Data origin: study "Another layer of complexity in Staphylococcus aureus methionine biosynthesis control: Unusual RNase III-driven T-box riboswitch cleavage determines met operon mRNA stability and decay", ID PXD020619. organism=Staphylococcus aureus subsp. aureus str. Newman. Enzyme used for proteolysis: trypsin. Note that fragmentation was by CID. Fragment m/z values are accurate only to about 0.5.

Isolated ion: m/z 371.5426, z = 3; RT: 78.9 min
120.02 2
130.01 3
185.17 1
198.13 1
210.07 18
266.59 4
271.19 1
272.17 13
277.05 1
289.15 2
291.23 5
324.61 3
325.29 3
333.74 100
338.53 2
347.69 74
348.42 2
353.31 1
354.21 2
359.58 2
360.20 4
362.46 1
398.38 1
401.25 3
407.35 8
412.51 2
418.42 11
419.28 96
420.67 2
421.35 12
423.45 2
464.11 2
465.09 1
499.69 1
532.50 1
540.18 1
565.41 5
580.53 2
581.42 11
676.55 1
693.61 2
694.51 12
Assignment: FYTGILKDR
Reliability: 0.80
Lower-ranked matches: n/a
Precursor neutral mass: 1111.606 Da
Peak labels:
120.02 2 n/a
130.01 3 n/a
185.17 1 n/a
198.13 1 n/a
210.07 18 n/a
266.59 4 n/a
271.19 1 n/a
272.17 13 y(2)-H2O
277.05 1 n/a
289.15 2 n/a
291.23 5 n/a
324.61 3 n/a
325.29 3 n/a
333.74 100 n/a
338.53 2 n/a
347.69 74 b(6) 2+
348.42 2 n/a
353.31 1 n/a
354.21 2 n/a
359.58 2 n/a
360.20 4 n/a
362.46 1 n/a
398.38 1 n/a
401.25 3 y(3)-NH3
407.35 8 n/a
412.51 2 n/a
418.42 11 y(3)
419.28 96 n/a
420.67 2 n/a
421.35 12 n/a
423.45 2 n/a
464.11 2 n/a
465.09 1 n/a
499.69 1 n/a
532.50 1 n/a
540.18 1 n/a
565.41 5 n/a
580.53 2 n/a
581.42 11 n/a
676.55 1 n/a
693.61 2 n/a
694.51 12 n/a